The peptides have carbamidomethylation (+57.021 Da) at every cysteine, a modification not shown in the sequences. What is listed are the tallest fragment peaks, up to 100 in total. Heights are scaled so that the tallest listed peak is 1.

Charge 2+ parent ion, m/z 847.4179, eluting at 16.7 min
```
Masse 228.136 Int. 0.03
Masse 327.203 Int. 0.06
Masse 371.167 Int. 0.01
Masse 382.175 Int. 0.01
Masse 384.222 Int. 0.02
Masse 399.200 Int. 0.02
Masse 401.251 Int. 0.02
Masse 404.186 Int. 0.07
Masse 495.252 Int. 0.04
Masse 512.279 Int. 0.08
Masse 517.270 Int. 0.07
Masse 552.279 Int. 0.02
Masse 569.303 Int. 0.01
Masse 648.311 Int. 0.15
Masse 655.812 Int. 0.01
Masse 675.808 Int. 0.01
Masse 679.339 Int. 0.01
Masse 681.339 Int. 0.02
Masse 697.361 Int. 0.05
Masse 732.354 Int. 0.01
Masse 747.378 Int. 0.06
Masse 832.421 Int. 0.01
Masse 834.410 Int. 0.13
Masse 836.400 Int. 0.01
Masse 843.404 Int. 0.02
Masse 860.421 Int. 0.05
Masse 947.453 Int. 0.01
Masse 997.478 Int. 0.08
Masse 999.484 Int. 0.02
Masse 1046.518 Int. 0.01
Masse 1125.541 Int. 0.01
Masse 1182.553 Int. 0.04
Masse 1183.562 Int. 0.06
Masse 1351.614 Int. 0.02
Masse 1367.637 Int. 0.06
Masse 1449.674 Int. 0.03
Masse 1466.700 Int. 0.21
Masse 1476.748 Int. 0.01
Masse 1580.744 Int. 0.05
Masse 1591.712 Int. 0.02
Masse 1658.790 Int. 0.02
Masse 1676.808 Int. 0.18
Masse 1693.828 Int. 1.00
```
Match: LNVGQGQYSVMLNDR
Conf.: confident, 99%
Mods: none
Chemical formula: C71H116N22O24S
Calculated mass: 1692.8254 Da
Mass error: -2.4 ppm
Backbone bonds with an ion: 12 of 14
Organism: Akkermansia muciniphila
Ions assigned: b2 228.14 | b3 327.20 | int GQGQ 371.17 | b4 384.22 | int NVGQ 399.20 | y3 404.19 | b5-NH3 495.25 | b5 512.28 | y4 517.27 | b6-NH3 552.28 | b6 569.30 | y5 648.31 | y11 2+ 655.81 | y12-NH3 2+ 675.81 | b7 697.36 | y6 747.38 | y7 834.41 | b8-NH3 843.40 | b8 860.42 | b9 947.45 | y8 997.48 | b10 1046.52 | y9 1125.54 | y10 1182.55 | y10 isotope 1183.56 | y12 1367.64 | y13-NH3 1449.67 | y13 1466.70 | y14 1580.74 | precursor 1693.83

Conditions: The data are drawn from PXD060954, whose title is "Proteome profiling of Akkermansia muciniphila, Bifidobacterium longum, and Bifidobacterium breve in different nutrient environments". Species sampled: Akkermansia muciniphila ATCC BAA-835. Protease used: trypsin. The measurements were made on timsTOF Pro.